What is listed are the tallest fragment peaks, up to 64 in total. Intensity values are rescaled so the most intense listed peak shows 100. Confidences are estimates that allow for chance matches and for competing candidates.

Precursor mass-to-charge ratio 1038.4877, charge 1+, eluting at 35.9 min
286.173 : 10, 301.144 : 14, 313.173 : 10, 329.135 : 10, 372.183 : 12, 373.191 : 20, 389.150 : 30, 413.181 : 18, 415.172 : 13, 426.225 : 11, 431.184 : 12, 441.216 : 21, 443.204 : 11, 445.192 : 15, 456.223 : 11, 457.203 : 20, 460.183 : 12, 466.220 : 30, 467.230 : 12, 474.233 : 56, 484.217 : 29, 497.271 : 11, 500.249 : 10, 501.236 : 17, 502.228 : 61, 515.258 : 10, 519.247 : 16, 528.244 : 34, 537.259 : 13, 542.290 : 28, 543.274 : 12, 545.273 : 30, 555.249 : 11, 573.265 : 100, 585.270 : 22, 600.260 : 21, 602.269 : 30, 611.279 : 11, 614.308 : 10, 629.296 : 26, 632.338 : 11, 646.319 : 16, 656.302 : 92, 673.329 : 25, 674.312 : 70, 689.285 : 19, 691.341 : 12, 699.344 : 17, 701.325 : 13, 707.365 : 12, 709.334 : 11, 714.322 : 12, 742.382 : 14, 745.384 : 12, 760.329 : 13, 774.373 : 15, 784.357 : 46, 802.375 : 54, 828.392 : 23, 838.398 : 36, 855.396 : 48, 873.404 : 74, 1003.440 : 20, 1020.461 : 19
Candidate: AEMGLATQAF
Confidence: 99%
Alternatives: none in contention
Modified residues: none
Chemical formula: C45H71N11O15S
Theoretical neutral mass: 1037.4852 Da
Explained intensity: 61%
Bonds covered: 8 of 9
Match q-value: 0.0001
Organism: Homo sapiens
Observed mass: 1037.480 Da
Order taken from the database: A1-E2
Fragment ions:
internal LAT 286.173
internal ATQ 301.144
internal ATQA 372.183
internal MGLA 373.191
b4 389.150
y4 466.220
y4 iso1 467.230
a5 474.233
b5-H2O 484.217
b5 502.228
y5-H2O 519.247
y5 537.259
a6 545.273
b6-H2O 555.249
b6 573.265
y6-H2O 632.338
a7 646.319
b7-H2O 656.302
b7 674.312
y7 707.365
a8 774.373
b8-H2O 784.357
b8 802.375
y8 838.398
b9-H2O 855.396
b9 873.404
precursor-H2O 1020.461

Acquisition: The sample was taken from Homo sapiens. The sample: material: pleural effusion cells; clinical group: epithelioid malignant pleural mesothelioma; extract: HLA class I peptides (W6/32 immunoprecipitation). Which protease was used? None; the peptides were measured undigested. Instrument | Bruker Daltonics timsTOF series.